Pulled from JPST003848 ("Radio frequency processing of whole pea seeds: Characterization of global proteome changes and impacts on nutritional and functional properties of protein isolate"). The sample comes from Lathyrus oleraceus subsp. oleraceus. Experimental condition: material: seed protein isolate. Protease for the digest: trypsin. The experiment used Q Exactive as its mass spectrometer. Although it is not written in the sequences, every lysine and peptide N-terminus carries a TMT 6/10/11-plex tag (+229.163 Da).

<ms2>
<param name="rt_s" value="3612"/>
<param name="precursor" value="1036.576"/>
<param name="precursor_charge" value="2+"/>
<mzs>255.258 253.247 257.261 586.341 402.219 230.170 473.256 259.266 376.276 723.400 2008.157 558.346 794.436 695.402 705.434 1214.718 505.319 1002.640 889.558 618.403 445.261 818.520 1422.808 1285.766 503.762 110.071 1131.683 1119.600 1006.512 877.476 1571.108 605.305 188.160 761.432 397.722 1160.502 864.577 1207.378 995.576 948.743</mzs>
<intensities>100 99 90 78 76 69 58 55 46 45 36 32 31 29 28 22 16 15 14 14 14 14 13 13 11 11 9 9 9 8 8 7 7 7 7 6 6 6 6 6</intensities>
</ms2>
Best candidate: GDALHAM(ox)ELALSLEK
Conf.: 99%
Mods: oxidation on M7
Formula: C85[13C]8H156N20[15N]2O28S
Calculated mass: 2071.1389 Da
Cleavages seen: 13 of 14
Residues the ladder does not order: G1-D2
Ion assignments: imm(H) (110.071), whole tag (230.170), y1 (376.276), b2 (402.219), a3 (445.261), b3 (473.256), y2 (505.319), a4 (558.346), b4 (586.341), y3 (618.403), a5 (695.402), y4 (705.434), b5 (723.400), b6 (794.436), y5 (818.520), b7-CH4SO (877.476), y6 (889.558), y7 (1002.640), b8-CH4SO (1006.512), b9-CH4SO (1119.600), y8 (1131.683), y9-CH4SO (1214.718), y10-CH4SO (1285.766), y11-CH4SO (1422.808)